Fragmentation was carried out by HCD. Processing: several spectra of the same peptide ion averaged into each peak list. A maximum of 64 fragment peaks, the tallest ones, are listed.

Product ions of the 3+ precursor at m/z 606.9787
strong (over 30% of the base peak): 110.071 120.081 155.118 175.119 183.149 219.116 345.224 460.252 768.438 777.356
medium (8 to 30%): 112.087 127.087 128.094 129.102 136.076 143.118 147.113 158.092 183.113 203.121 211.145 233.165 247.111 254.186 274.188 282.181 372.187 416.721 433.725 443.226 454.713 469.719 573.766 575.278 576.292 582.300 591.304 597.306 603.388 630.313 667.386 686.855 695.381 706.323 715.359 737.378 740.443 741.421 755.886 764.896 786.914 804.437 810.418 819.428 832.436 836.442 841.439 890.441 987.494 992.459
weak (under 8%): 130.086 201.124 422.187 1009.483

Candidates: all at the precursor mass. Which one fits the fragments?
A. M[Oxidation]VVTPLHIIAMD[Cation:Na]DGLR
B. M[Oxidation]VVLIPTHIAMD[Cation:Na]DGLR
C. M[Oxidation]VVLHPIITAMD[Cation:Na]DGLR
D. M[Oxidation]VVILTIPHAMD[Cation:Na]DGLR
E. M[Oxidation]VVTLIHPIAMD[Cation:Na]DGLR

E
Totals of matched b and y ions: 8 for A, 7 for B, 7 for C, 8 for D and 11 for E.

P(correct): 99%
Ions assigned: {"immonium H": 110.071, "immonium R-NH3": 112.087, "y1-NH3": 158.092, "y1": 175.119, "b2-CH4SO": 183.113, "a2": 219.116, "b2": 247.111, "b3-CH4SO": 282.181, "y3": 345.224, "y4-NH3": 443.226, "y4": 460.252, "y10^2": 573.766, "y11^2": 630.313, "y12^2": 686.855, "y13^2": 737.378, "y14^2": 786.914, "y15^2": 836.442, "y9": 1009.483}